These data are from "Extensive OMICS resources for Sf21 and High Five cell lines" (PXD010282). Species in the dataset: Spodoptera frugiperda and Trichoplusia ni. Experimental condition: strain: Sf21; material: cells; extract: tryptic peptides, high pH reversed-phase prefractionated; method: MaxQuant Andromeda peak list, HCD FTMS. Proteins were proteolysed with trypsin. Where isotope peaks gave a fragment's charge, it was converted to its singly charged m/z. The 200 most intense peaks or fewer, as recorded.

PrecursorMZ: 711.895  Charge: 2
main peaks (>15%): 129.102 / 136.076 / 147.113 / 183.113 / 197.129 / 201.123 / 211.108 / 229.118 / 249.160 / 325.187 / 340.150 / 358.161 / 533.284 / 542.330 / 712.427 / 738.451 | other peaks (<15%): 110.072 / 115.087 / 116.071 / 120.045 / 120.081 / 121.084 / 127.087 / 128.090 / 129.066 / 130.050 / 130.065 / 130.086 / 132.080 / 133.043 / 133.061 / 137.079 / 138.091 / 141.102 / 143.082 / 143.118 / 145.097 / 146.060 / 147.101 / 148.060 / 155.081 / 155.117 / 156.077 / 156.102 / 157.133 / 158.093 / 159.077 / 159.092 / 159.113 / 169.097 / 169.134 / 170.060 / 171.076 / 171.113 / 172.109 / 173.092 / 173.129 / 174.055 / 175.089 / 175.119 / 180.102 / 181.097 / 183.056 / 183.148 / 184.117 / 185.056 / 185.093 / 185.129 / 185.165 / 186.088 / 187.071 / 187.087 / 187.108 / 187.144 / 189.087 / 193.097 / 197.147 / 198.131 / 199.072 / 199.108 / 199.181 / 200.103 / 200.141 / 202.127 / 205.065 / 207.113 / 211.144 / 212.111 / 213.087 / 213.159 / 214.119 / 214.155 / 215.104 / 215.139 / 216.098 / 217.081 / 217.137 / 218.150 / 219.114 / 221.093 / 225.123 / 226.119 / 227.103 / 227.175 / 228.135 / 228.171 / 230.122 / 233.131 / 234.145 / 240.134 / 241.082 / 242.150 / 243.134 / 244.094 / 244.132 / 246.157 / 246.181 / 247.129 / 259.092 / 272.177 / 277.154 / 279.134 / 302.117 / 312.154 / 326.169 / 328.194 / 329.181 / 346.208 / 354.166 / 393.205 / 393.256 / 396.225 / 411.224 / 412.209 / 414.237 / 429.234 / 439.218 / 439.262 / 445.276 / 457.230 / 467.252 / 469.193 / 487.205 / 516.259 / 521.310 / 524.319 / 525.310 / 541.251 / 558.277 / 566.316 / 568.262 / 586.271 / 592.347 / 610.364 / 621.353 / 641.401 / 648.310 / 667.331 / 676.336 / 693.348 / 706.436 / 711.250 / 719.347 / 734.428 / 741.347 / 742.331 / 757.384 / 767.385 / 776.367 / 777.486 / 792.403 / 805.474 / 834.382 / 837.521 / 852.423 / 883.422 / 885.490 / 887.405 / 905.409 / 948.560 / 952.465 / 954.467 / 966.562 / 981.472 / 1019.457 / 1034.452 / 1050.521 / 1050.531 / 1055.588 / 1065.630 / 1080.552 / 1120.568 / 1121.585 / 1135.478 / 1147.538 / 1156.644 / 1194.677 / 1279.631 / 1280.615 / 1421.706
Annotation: 542.330 y5, 738.451 y7, 229.118 b2, 201.123 a2, 358.161 b3, 340.150 b3-H2O, 211.108 b2-H2O, 325.187 int PVQ, 129.102 y1-H2O, 147.113 y1, 197.129 int VP, 837.521 y8, 396.225 int PVQA, 346.208 y3, 439.218 b4-H2O, 169.134 int VP-CO, 457.230 b4, 329.181 y3-NH3, 586.271 b5, 966.562 y9, 130.086 y1-NH3, 592.347 int PVPVQA, 1065.630 y10, 429.234 a4, 326.169 int EVP, 521.310 int PVPVQ, 230.122 b2 13C, 568.262 b5-H2O, 202.127 a2 13C, 524.319 y10-H2O^2, 641.401 y6, 218.150 y2, 212.111 b2-H2O 13C, 200.103 int QA, 445.276 y4, 1194.677 y11, 948.560 y9-H2O, 558.277 a5, 200.141 y2-H2O, 228.135 int VQ, 667.331 b6-H2O, 198.131 int VP 13C, 172.109 int QA-CO
Leading candidate: EVEVEVPVPVQAK
Confidence in the match: firm, 99%
Formula: C64H107N15O21; Calculated monoisotopic mass: 1421.7766 Da; Explained intensity: 54%; Backbone bonds with an ion: 11 of 12; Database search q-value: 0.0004; Order not shown by the fragments: E1-V2